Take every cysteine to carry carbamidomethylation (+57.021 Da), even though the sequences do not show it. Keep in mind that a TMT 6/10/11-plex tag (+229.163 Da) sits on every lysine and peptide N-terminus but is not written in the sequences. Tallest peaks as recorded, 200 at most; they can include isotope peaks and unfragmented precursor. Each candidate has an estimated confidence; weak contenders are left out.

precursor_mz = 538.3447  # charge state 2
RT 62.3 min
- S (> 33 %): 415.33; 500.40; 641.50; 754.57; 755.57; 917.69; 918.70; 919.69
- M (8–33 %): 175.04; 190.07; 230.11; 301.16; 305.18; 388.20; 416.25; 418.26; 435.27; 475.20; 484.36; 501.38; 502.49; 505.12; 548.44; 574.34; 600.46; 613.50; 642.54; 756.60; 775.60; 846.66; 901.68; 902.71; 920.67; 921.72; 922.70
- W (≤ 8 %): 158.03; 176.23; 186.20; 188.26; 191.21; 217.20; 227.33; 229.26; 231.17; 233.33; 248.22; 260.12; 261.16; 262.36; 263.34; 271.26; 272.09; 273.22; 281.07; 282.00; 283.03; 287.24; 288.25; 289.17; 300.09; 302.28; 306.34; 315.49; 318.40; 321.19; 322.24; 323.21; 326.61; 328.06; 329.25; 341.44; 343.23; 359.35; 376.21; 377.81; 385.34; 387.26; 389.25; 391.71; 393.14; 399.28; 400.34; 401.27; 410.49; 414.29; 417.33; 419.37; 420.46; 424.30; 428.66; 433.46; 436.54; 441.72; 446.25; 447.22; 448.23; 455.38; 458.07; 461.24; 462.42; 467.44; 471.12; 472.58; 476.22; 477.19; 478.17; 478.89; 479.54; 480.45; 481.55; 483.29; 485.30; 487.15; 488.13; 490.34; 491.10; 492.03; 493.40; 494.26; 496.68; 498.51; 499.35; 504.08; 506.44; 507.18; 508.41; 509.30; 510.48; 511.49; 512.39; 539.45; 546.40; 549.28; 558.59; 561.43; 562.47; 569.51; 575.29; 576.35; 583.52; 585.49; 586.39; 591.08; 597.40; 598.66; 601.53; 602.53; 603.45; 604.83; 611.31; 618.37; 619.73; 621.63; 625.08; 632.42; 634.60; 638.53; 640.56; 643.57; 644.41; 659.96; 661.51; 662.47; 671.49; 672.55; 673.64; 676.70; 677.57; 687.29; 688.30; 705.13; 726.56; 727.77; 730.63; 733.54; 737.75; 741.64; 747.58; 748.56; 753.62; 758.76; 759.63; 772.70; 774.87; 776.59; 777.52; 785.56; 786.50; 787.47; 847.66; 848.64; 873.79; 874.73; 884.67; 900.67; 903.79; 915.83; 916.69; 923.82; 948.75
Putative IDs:
  ANLLLFR: 99%
Mods: only the fixed ones
Theoretical neutral mass: 1074.6753 Da
Mass error: -0.4 ppm
Share of listed intensity explained: 39%
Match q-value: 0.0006
Measured neutral mass: 1074.675 Da
Identified fragments:
* 175.04 = y1
* 435.27 = y3
* 548.44 = y4
* 661.51 = y5
* 775.60 = y6
* 301.16 = b1
* 415.33 = b2
* 641.50 = b4
* 754.57 = b5
* 901.68 = b6
* 305.18 = y2-NH3
* 418.26 = y3-NH3
* 500.40 = a3
* 613.50 = a4
* 416.25 = b2 iso1
* 419.37 = y3-NH3 iso1
* 549.28 = y4 iso1
* 642.54 = b4 iso1
* 662.47 = y5 iso1
* 755.57 = b5 iso1
* 776.59 = y6 iso1
* 902.71 = b6 iso1

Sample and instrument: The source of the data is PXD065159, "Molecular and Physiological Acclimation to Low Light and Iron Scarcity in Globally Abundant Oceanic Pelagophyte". The biological source of the sample is Pelagomonas calceolata. The sample: strain: CCMP1756; material: cells; medium: Aquil synthetic seawater; mixed conditions: iron replete, deplete and resupply at high and low light, day and night, plus pooled reference; fraction: 4. Proteins were cut into peptides with trypsin. The peptide ions were fragmented by CID; the mass spectrometer was LTQ Orbitrap Velos. Expect fragment mass errors of up to 0.5 m/z.